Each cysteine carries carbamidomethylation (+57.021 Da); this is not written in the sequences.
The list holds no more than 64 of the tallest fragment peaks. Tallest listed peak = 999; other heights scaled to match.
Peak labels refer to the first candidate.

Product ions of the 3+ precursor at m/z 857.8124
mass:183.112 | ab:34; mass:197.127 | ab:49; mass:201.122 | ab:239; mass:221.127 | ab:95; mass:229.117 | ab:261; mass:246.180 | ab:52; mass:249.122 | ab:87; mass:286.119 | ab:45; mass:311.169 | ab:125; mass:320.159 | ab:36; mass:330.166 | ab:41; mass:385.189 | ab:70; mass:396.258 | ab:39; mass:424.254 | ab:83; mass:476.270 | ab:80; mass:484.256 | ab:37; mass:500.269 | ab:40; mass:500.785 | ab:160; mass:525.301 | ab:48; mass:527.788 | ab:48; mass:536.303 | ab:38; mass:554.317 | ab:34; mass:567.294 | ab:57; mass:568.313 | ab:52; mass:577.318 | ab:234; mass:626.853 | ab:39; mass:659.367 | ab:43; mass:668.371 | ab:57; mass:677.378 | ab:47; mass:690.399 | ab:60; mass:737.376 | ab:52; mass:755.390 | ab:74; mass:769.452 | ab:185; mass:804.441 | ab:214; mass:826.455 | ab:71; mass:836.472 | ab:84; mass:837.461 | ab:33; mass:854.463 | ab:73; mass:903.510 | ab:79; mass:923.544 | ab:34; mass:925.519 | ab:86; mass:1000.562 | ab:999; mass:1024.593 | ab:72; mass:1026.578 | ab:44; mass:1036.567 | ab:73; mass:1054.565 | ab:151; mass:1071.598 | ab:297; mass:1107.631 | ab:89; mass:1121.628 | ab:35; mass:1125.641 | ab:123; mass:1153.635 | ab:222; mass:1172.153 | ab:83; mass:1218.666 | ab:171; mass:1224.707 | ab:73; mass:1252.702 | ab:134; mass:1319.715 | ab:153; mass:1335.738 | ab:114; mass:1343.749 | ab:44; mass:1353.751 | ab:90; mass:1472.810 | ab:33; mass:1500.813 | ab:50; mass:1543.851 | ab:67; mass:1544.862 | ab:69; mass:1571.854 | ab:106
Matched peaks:
- 246.180: y2+
- 476.270: y4+
- 577.318: y5+
- 690.399: y6+
- 804.441: y7+
- 903.510: y8+
- 1000.562: y9+
- 500.785: y9++
- 1071.598: y10+
- 536.303: y10++
- 1218.666: y11+
- 1319.715: y12+
- 1036.567: y19++
- 1121.628: y21++
- 1172.153: y22++
- 229.117: b2+
- 330.166: b3+
- 500.269: b5+
- 769.452: b7+
- 1054.565: b10+
- 527.788: b10++
- 1153.635: b11+
- 1252.702: b12+
- 626.853: b12++
- 1353.751: b13+
- 677.378: b13++
- 1500.813: b14+
- 1571.854: b15+
- 568.313: b11-H2O++
- 1335.738: b13-H2O+
- 668.371: b13-H2O++
- 201.122: a2+
- 1026.578: a10+
- 1125.641: a11+
- 1224.707: a12+
- 1543.851: a15+
- 197.127: internal PV
- 221.127: internal TF-CO
- 249.122: internal TF
- 286.119: internal PGM
- 311.169: internal PVN
- 320.159: internal TFA
- 385.189: internal PGMV
- 424.254: internal PVNI
- 484.256: internal PGMVV
- 525.301: internal PVNIT
- 1544.862: a15+ iso1
Suggested sequence: VETGILRPGMVVTFAPVNITTEVK
Conf.: high, 99%
PTMs: none; Molecular formula: C116H195N29O34S; Calculated monoisotopic mass: 2570.4142 Da; Precursor mass error: +0.5 ppm; Backbone bonds with an ion: 16 of 23; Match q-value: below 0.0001

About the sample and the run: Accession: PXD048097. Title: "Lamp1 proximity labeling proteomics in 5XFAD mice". Sample organism: Mus musculus. Sample conditions: treatment: proximity labeling with Lamp1 bait. Proteins were digested with trypsin. The fragmentation method was HCD, and the measurements were made on Q Exactive.